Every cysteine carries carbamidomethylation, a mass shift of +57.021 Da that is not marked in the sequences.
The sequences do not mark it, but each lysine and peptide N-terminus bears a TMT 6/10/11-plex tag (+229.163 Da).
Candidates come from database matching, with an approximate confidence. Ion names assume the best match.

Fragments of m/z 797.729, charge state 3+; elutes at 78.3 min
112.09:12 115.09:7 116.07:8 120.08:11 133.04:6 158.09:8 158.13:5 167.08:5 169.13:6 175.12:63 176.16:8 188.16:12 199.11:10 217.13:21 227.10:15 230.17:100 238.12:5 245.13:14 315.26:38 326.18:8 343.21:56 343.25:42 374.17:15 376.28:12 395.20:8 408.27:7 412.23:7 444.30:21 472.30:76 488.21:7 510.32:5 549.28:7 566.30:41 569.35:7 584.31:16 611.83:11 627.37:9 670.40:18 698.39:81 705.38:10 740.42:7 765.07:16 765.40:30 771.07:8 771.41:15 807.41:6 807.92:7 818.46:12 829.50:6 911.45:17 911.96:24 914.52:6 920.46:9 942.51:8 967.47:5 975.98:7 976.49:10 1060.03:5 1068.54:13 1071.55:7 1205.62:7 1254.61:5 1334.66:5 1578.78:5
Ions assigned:
  175.12 y1
  343.21 y3
  343.25 b1
  472.30 b2
  569.35 b3
  698.39 b4
  942.51 b6
  1071.55 b7
  158.09 y1-NH3
  326.18 y3-NH3
  412.23 y4-H3PO4
  566.30 y6-H3PO4
  611.83 y11-H3PO4++
  911.45 y16-H3PO4++
  315.26 a1
  444.30 a2
  670.40 a4
  914.52 a6
  765.07 prec-H3PO4+++
  199.11 int(EP-CO)
  217.13 int(PF-CO)
  227.10 int(EP)
  245.13 int(PF)
  374.17 int(EPF)
  488.21 int(PFEN)
  112.09 Imm-R-NH3
  120.08 Imm-F
  133.04 Imm-C(cam)
  230.17 cleaved tag
  765.40 prec-H3PO4+++ iso1
  911.96 y16-H3PO4++ iso1
First choice: IEPEPFENCLLRPGS(ph)PAR
Conf.: confident
PTMs: phosphorylation on S15
Chemical formula: C99[13C]4H165N27[15N]O33PS
Calculated mass: 2390.1657 Da
Matched intensity: 75%
Bond coverage: 8 of 17
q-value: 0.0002
Protein match: Glutathione synthetase (GSS, P48637)
Residues: 401-418
Protein's organism: Homo sapiens
Neutral mass: 2390.165 Da
Stretches of unproven order: P5-F6, N8-S15, P16-A17

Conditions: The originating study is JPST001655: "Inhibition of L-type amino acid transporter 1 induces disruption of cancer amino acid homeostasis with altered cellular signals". Organism: Homo sapiens. Sample conditions: material: biliary tract cancer cells; strain: KKU-213; time: 30 min; extract: Fe(III)-IMAC phosphopeptide enrichment. Digestion protease: trypsin. Mass spectrometer used: Q Exactive.